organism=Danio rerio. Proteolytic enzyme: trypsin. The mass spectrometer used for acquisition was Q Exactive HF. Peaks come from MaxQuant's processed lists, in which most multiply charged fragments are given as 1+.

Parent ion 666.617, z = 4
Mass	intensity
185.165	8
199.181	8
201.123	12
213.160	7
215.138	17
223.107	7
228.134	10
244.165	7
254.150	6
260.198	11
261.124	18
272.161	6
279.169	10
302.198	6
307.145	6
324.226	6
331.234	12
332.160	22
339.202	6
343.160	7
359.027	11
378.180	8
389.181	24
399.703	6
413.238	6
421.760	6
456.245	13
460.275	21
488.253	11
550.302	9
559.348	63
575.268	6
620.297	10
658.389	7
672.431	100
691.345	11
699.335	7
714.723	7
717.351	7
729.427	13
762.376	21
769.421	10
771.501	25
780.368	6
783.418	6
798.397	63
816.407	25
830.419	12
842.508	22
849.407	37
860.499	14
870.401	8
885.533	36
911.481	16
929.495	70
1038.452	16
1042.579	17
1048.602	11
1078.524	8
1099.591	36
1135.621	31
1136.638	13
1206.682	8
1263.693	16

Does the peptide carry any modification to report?
No, none.

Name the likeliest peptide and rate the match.
VPGTSTTATLIGLTSGASYNVIVEALK
Chance of being right: 0.99
Other possibilities: -

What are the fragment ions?
672.43 is y6, 929.50 is b10, 798.40 is b9-H2O, 559.35 is y5, 1099.59 is b12, 885.53 is y8, 1135.62 is y10, 816.41 is b9, 771.50 is y7, 460.28 is y4, 215.14 is int(TL), 1042.58 is b11, 911.48 is b10-H2O, 1263.69 is y12, 331.23 is y3, 1048.60 is y9, 260.20 is y2, 185.17 is int(VI-CO), 1206.68 is y11, 343.16 is int(PGTS), 213.16 is int(VI), 254.15 is b3, 413.24 is int(IVEA), 272.16 is int(GLT)

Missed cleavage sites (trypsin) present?
No site was missed.

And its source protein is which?
Fibronectin (fn1b, A2CEW3), residues 2270 to 2296.